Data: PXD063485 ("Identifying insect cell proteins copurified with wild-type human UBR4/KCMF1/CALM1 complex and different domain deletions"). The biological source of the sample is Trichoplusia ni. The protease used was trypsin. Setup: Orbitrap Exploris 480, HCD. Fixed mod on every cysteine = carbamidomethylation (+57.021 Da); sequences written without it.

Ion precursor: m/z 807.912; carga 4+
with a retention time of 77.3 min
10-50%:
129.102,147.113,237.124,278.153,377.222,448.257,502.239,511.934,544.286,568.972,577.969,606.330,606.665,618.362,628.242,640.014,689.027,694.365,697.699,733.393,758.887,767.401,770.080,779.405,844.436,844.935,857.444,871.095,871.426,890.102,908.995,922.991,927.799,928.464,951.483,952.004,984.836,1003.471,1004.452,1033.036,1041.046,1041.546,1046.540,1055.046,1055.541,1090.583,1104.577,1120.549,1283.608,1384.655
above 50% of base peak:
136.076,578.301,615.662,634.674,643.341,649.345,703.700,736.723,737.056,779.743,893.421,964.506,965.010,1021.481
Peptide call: [+42.0106]-ANRGGPARRVPETEPTITYVQCDGLAVMK - 99%
Modified residues: acetylation on the N-terminus | Formula: C137H226N42O44S2 | Cleavages seen: 15 of 28 | From protein: Eukaryotic translation initiation factor 3 subunit H (LOC113501042, A0A7E5WAY5) | Residues: 2-30 | Species: Trichoplusia ni | Stretches of unproven order: A1-E14
Explained peaks: y1-H2O (129.102), immonium Y (136.076), y1 (147.113), y2 (278.153), y3 (377.222), y4 (448.257), y9-H2O²⁺ (502.239), b14³⁺ (511.934), b15³⁺ (544.286), b16³⁺ (577.969), b16³⁺ 13C (578.301), b17³⁺ (615.662), y6 (618.362), b18³⁺ (649.345), b13-NH3²⁺ (694.365), b19³⁺ (703.700), y7 (733.393), b20³⁺ (736.723), b20³⁺ 13C (737.056), b14-NH3²⁺ (758.887), b14²⁺ (767.401), b21³⁺ (779.405), b21³⁺ 13C (779.743), b16-H2O²⁺ (857.444), b23³⁺ (871.095), b23³⁺ 13C (871.426), b24³⁺ (890.102), y8 (893.421), b17²⁺ (922.991), b25³⁺ (927.799), b26³⁺ (951.483), b18-H2O²⁺ (964.506), b18-NH3²⁺ (965.010), y9-H2O (1003.471), y9-NH3 (1004.452), y9 (1021.481), b19-NH3²⁺ (1046.540), b19²⁺ (1055.046), b19²⁺ 13C (1055.541), b20²⁺ (1104.577), y10 (1120.549), y11 (1283.608), y12 (1384.655)